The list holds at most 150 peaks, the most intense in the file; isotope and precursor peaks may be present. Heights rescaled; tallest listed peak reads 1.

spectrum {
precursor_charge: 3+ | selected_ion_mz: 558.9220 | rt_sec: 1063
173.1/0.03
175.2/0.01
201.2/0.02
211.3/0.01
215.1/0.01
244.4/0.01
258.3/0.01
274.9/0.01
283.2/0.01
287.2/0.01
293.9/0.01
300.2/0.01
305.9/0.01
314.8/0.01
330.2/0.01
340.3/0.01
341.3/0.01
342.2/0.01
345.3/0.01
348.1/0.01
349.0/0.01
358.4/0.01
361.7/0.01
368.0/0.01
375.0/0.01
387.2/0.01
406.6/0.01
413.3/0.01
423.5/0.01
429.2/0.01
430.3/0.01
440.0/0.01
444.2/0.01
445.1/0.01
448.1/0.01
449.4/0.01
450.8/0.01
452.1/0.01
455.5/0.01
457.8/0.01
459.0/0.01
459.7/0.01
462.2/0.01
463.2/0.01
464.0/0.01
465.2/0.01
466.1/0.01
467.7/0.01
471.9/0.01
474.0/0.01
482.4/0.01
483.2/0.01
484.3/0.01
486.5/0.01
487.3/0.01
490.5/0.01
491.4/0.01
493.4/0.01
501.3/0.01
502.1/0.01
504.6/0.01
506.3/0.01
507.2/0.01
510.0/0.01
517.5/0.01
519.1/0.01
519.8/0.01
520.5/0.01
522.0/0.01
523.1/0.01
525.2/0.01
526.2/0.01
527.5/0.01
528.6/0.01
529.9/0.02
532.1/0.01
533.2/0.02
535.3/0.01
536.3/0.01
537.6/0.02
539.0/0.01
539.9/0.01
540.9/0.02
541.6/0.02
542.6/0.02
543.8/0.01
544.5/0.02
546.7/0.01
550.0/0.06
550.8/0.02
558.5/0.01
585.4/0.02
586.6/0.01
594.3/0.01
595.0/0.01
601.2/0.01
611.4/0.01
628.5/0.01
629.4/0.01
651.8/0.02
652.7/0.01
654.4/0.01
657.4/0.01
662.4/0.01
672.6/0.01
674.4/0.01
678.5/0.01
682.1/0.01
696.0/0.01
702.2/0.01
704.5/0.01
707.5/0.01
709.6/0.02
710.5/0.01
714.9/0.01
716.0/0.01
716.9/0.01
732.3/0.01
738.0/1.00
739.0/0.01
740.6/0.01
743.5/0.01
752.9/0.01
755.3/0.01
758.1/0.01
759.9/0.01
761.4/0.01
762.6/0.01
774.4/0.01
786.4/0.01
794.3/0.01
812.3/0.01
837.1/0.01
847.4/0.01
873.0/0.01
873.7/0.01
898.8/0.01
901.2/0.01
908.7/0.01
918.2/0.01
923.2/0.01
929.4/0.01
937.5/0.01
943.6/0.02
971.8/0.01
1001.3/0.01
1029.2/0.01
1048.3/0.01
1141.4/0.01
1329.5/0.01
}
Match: SIGDDEEGEDEPVRK [fairly confident]
Mass error: +3.7 ppm
Intensity explained: 55%
Protein's organism: Trypanosoma brucei
Observed mass: 1673.744 Da
Ion assignments:
y13^2	738.0
a2	173.1
y12^2	709.6
y11^2	651.8

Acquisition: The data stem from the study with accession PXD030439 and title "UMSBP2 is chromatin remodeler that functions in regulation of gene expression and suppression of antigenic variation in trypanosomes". The sample was prepared from Trypanosoma brucei. Experimental condition: material: cell lysate; treatment: affinity pull-down with TbUMSBP2 bait; extract: high-salt eluate, SDS-PAGE gel band, tryptic digest. The proteins were cleaved with trypsin. The spectra come from LTQ Orbitrap, and fragmentation was by CID. Low-resolution MS/MS; allow 0.5 m/z on fragment masses.